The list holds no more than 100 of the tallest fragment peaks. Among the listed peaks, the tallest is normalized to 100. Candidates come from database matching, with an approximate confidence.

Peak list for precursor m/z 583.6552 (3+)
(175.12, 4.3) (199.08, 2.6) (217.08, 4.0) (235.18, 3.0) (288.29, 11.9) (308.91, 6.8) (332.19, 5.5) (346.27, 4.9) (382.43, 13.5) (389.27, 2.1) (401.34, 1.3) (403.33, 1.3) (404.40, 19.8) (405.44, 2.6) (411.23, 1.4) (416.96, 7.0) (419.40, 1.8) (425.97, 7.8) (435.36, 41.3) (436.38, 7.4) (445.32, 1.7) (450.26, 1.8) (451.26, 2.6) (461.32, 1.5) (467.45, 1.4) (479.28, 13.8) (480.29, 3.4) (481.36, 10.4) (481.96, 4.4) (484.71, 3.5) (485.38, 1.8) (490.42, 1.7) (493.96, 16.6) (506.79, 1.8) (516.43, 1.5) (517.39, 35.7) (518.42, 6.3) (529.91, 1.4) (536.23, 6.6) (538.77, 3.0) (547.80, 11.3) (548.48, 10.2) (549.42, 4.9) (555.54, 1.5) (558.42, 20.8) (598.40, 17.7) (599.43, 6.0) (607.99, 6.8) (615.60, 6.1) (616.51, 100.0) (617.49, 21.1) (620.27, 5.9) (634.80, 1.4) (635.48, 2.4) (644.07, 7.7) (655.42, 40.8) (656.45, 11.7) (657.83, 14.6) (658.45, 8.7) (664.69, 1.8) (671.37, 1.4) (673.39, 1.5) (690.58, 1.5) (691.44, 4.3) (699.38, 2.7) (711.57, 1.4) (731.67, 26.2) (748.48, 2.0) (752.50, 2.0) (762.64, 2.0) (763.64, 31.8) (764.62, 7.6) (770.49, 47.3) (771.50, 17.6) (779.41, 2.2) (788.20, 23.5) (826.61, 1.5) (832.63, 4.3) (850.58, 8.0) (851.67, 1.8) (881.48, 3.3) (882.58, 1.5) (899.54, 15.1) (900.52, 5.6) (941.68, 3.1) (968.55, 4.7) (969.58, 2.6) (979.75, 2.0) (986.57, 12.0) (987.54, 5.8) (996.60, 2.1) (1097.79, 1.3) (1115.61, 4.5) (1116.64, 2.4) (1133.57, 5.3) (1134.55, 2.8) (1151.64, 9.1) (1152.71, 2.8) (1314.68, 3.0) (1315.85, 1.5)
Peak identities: 616.51 = b3, 770.49 = y6, 435.36 = y3, 655.42 = y5, 517.39 = b2, 763.64 = b4, 731.67 = b10^2, 788.20 = b11^2, 617.49 = b3 isotope, 558.42 = y9-H2O^2, 404.40 = b1, 598.40 = y4, 771.50 = y6 isotope, 493.96 = y8^2, 899.54 = y7, 657.83 = b9^2, 382.43 = b4^2, 986.57 = y8, 288.29 = y2, 656.45 = y5 isotope, 547.80 = b7^2, 481.36 = b6-H2O^2, 1151.64 = b8, 850.58 = b5, 764.62 = b4 isotope, 436.38 = y3 isotope, 518.42 = b2 isotope, 599.43 = y4 isotope, 987.54 = y8 isotope, 900.52 = y7 isotope, 1133.57 = y9, 968.55 = y8-H2O, 1115.61 = y9-H2O, 832.63 = b5-H2O, 175.12 = y1, 881.48 = y7-H2O, 1314.68 = b9, 1134.55 = y9 isotope, 1152.71 = b8 isotope, 405.44 = b1 isotope, 969.58 = y8-H2O isotope, 1116.64 = y9-H2O isotope, 752.50 = y6-H2O, 851.67 = b5 isotope, 1315.85 = b9 isotope, 882.58 = y7-H2O isotope
Leading candidate: (itraq8)-VLVFSEDGYFLR
Estimated probability: 0.99
Also possible: -
Chemical formula: C76[13C]7H125N18[15N]O22
Mass error: -0.8 ppm
Intensity explained: 78%
Backbone bonds with an ion: 11 of 11
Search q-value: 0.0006
Protein: NHL repeat-containing protein 3 (Nhlrc3, A6JV97)
Protein positions: 126-137
Precursor neutral mass: 1747.944 Da

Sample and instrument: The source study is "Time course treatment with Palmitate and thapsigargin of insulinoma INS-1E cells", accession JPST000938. Sample origin: Rattus rattus. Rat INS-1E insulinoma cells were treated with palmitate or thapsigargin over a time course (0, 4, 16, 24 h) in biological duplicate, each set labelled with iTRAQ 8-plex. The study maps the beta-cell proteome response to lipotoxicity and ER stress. The sample: material: INS-1E insulinoma cells; strain: INS-1E. Protein cleavage by trypsin. Mass spectrometer: LTQ Orbitrap Velos. Fragmentation method: CID. Expect fragment mass errors of up to 0.5 m/z.